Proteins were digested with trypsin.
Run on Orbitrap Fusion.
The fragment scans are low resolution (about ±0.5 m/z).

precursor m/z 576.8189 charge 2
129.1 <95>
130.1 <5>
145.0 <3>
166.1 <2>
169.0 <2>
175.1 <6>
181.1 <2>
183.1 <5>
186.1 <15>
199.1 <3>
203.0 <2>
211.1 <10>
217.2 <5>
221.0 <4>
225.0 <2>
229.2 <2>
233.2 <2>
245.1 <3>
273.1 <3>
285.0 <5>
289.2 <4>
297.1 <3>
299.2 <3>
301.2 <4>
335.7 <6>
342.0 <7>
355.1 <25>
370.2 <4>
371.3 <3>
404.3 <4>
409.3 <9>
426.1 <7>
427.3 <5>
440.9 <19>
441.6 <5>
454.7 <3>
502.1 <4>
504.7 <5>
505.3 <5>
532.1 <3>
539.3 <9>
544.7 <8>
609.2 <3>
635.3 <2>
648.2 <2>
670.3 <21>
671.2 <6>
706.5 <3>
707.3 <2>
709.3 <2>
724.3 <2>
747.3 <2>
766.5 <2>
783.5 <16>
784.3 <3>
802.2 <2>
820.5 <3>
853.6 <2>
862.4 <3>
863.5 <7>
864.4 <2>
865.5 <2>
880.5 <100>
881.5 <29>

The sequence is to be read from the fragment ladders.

The neutral mass calculated from the precursor m/z 576.8189 and charge 2+ is 1151.623 Da.

y ions, from the C-terminus, starting at water plus a proton (19.018):
y1 175.1: +156.1 = R
y2 289.2: +114.1 = N
y3 426.1: +136.9 = H
y4 539.3: +113.2 = L/I
y5 670.3: +131.0 = M
y6 783.5: +113.2 = L/I
y7 880.5: +97.0 = P
MH+ exceeds the last y ion by 272.1, corresponding to an unread stretch

b ladder as read from the N-terminus, with a proton (1.007) as the base:
b2 145.0: +144.0 = a gap that fits G + S (order open)
b3 273.1: +128.1 = K/Q
b4 370.2: +97.1 = P

From these steps alone: [144.0 Da](K/Q)PLMLHNR. Leu and Ile weigh the same, so both are written L.

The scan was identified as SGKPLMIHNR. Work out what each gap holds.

- SG: calculated 144.053, observed 144.0
Total: 1151.623 Da calculated, 1151.623 Da from the precursor.

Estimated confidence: firm
Fragment matches:
- 880.5: y(7)
- 881.5: y(7)+i
- 670.3: y(5)
- 440.9: y(7)^2
- 783.5: y(6)
- 409.3: y(3)-NH3
- 539.3: y(4)
- 426.1: y(3)
- 863.5: y(7)-NH3
- 175.1: y(1)
- 671.2: y(5)+i
- 370.2: b(4)
- 289.2: y(2)
- 145.0: b(2)
- 273.1: b(3)
- 245.1: a(3)
- 709.3: b(7)-H2O